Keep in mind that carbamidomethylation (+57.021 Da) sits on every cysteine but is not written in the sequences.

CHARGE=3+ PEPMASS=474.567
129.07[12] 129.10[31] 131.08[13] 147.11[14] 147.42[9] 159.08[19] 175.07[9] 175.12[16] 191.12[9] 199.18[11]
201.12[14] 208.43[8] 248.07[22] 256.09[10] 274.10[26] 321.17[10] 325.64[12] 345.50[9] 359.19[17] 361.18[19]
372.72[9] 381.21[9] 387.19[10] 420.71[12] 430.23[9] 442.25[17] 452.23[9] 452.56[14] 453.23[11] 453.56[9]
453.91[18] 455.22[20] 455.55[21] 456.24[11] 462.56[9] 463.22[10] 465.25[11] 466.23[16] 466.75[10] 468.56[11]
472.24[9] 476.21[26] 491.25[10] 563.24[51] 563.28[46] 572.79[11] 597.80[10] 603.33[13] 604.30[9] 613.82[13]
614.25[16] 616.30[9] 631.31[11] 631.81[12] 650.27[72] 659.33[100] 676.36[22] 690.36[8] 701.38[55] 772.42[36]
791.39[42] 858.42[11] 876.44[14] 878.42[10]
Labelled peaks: 175.12 (y1), 321.17 (b6-H2O^2+), 325.64 (y6^2+), 361.18 (y3), 430.23 (b8^2+), 468.56 (precursor-H2O^3+), 476.21 (y4), 563.24 (y5), 650.27 (y6), 659.33 (b6), 772.42 (b7)
Rank 1: KQLSSDISSDGER
Confidence: confident
Monoisotopic mass: 1420.6794 Da | Explained intensity: 31% | Neutral mass: 1420.679 Da

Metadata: Fragmentation mode: HCD. Material: synthetic peptides.